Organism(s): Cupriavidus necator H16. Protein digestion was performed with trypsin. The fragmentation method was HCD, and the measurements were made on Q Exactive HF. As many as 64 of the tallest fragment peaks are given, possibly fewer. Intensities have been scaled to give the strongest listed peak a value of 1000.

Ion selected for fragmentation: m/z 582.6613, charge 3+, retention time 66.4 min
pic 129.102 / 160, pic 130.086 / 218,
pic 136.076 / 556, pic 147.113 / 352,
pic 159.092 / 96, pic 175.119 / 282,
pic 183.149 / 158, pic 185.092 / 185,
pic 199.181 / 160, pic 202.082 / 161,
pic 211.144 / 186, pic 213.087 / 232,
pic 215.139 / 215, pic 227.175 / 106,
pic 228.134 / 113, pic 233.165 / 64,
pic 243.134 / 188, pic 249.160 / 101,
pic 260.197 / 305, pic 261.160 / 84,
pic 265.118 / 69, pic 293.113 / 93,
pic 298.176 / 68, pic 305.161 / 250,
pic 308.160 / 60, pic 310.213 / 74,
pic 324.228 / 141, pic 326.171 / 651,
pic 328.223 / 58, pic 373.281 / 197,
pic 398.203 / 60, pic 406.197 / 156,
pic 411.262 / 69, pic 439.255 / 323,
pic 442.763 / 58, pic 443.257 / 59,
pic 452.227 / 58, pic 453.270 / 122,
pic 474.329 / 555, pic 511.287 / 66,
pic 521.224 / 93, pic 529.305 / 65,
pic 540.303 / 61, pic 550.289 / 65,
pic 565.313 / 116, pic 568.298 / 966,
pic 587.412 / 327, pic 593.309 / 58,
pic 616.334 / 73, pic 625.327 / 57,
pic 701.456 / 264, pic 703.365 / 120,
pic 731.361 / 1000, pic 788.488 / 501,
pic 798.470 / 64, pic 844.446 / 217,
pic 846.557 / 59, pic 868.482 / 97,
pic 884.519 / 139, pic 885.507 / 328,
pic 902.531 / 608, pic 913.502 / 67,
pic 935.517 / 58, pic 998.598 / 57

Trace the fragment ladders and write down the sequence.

Taking the precursor at m/z 582.6613 with its charge of 3+, we get a neutral mass of 1744.962 Da.

y-ion ladder, read starting at the C-terminus, from H2O plus a proton (19.018):
y1 147.113: +128.095 = K
y2 260.197: +113.084 = L/I
y3 373.281: +113.084 = L/I
y4 474.329: +101.048 = T
y5 587.412: +113.083 = L/I
y6 701.456: +114.044 = N
y7 788.488: +87.032 = S
y8 902.531: +114.043 = N
Subtract the last y ion from the whole peptide (MH+): 843.44 = a gap that this step does not resolve

b series | from N-terminus | start H+ (1.007):
b2 213.087: +212.080 = perhaps D + P (order unknown)
b3 326.171: +113.084 = L/I
b4 439.255: +113.084 = L/I
b5 568.298: +129.043 = E
b6 731.361: +163.063 = Y
b7 844.446: +113.085 = L/I

Reading, N- to C-terminus: {212.080}LLEYLNSNLTLLK (unresolved stretches are given as masses). Each L may be isoleucine.

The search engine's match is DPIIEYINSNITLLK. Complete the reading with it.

Gap 212.080 -> DP (212.080)
Peptide mass: 1744.961 Da (calculated).

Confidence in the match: almost certain, 99%
Fragment ions: b6 731.361, b5 568.298, b3 326.171, y8 902.531, imm. Y 136.076, y4 474.329, y7 788.488, y1 147.113, y8-NH3 885.507, y5 587.412, b4 439.255, y2 260.197, y6 701.456, b2 213.087, y1-NH3 130.086, b7 844.446, internal IT 215.139, y3 373.281, internal IE 243.134, internal PI 211.144, a2 185.092, internal NS 202.082, internal II-CO 199.181, y1-H2O 129.102, internal PI-CO 183.149, internal IEY 406.197, internal PII 324.228, y8-H2O 884.519, internal PIIE 453.270, a6 703.365, internal IN 228.134, internal II 227.175, internal EY 293.113, internal ITL-H2O 310.213, internal PIIEY 616.334, internal EY-CO 265.118, a4 411.262, a3 298.176, b5-H2O 550.289, a5 540.303, b3-H2O 308.160, y8-NH3^2 443.257, y8-H2O^2 442.763, internal ITL 328.223